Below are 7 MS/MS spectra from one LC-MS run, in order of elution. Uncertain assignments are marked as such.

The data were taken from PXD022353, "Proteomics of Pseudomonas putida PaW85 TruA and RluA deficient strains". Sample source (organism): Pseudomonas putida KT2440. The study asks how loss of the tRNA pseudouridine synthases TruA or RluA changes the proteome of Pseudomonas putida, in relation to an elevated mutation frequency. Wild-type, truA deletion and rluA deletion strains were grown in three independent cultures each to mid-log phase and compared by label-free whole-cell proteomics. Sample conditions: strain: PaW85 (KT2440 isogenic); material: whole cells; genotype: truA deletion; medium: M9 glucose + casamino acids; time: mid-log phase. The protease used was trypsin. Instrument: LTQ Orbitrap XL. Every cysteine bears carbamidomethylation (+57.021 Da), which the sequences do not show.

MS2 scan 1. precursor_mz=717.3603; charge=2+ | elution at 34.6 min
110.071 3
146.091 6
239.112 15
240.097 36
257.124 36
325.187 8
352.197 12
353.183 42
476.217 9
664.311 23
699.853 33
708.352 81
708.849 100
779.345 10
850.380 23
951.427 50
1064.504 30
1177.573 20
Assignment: QQIITADHDQHK
Confidence: 99%
Measured neutral mass: 1432.706 Da
Order not shown by the fragments: H8-K12
Explained peaks: {"110.071": "imm(H)", "239.112": "b2-H2O", "240.097": "b2-NH3", "257.124": "b2", "352.197": "b3-H2O", "353.183": "b3-NH3", "476.217": "y8++", "664.311": "y5", "708.352": "parent-H2O++", "708.849": "parent-NH3++", "779.345": "y6", "850.380": "y7", "951.427": "y8", "1064.504": "y9", "1177.573": "y10"}

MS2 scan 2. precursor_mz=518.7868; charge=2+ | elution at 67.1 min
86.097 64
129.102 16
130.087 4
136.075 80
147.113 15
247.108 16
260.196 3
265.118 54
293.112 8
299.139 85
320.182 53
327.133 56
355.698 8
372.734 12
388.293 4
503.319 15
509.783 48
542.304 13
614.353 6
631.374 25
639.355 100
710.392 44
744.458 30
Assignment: EYLQDKLK
Confidence: 99%
Measured neutral mass: 1035.559 Da
Order not shown by the fragments: E1-Y2
Explained peaks: {"86.097": "imm(L/I)", "129.102": "y1-H2O", "130.087": "y1-NH3", "136.075": "imm(Y)", "147.113": "y1", "260.196": "y2", "265.118": "a2", "293.112": "b2", "372.734": "y6++", "388.293": "y3", "503.319": "y4", "509.783": "parent-H2O++", "614.353": "y5-NH3", "631.374": "y5", "744.458": "y6"}

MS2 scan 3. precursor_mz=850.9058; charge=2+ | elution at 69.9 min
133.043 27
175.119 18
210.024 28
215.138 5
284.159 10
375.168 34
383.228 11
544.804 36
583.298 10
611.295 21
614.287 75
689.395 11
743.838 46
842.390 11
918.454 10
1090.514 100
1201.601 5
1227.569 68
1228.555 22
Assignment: TLCVHGDNDSSVAAVR
Confidence: 90%
Measured neutral mass: 1699.797 Da
Order not shown by the fragments: T1-L2, G6-D7, N8-D9, S10-V15
Explained peaks: {"133.043": "imm(C(cam))", "175.119": "y1", "215.138": "b2", "375.168": "b3", "583.298": "a5", "611.295": "b5", "614.287": "y12++", "689.395": "y7", "743.838": "y14++", "842.390": "parent-NH3++", "918.454": "y9", "1090.514": "y11", "1227.569": "y12"}

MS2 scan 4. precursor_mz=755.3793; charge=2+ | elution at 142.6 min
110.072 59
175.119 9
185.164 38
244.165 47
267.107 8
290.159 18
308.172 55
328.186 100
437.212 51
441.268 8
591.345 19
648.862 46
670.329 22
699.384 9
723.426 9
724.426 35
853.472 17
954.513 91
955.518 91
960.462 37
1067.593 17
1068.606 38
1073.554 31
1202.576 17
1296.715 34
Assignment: GLHELGWMVENPK
Confidence: 45%
Close rivals: GLHEIGWMVENPK (45%)
Measured neutral mass: 1508.744 Da
Explained peaks (first sequence): {"110.072": "imm(H)", "244.165": "y2", "290.159": "b3-H2O", "308.172": "b3", "437.212": "b4", "670.329": "y11++", "960.462": "y8", "1073.554": "y9", "1202.576": "y10"}

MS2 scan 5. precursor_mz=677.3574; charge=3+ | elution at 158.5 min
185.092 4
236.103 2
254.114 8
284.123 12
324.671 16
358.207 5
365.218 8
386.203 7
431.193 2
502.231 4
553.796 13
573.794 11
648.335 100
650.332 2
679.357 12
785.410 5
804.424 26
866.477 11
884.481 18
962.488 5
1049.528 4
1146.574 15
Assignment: AGSGLLTQGVPSSAGVPADFAK
Confidence: 90%
Measured neutral mass: 2029.050 Da
Order not shown by the fragments: A1-L5, L6-G9, S13-A14, G15-V16, P17-D19, F20-K22
Explained peaks: {"185.092": "int. PS", "284.123": "int. PAD", "324.671": "y6++", "358.207": "a5", "365.218": "y3", "386.203": "b5", "431.193": "int. PADF", "502.231": "int. PADFA", "573.794": "y12++", "648.335": "y6", "785.410": "b9", "804.424": "y8", "866.477": "b10-H2O", "884.481": "b10", "962.488": "y10", "1049.528": "y11", "1146.574": "y12"}

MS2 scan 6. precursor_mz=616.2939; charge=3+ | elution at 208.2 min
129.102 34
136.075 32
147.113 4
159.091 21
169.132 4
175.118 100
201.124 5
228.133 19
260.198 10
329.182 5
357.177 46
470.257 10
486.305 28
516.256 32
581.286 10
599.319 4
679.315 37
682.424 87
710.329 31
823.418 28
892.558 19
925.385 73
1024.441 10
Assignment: RFPDYMDVLEEAYAK
Confidence: 99%
Measured neutral mass: 1845.860 Da
Order not shown by the fragments: R1-D4, M6-D7, E11-A14
Explained peaks: {"129.102": "y1-H2O", "136.075": "imm(Y)", "147.113": "y1", "201.124": "y2-NH3", "516.256": "b4", "581.286": "y5", "679.315": "b5", "710.329": "y6", "823.418": "y7", "925.385": "b7", "1024.441": "b8"}

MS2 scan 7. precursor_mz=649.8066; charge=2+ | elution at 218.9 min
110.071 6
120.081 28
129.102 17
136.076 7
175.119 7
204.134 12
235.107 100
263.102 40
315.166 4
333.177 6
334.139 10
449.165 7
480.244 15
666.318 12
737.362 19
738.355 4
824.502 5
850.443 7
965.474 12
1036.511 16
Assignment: DFADLAWFEGK
Confidence: 99%
Measured neutral mass: 1297.599 Da
Order not shown by the fragments: D1-F2, G10-K11
Explained peaks: {"120.081": "imm(F)", "129.102": "y1-H2O", "204.134": "y2", "235.107": "a2", "263.102": "b2", "315.166": "y3-H2O", "333.177": "y3", "334.139": "b3", "449.165": "b4", "480.244": "y4", "666.318": "y5", "737.362": "y6", "850.443": "y7", "965.474": "y8", "1036.511": "y9"}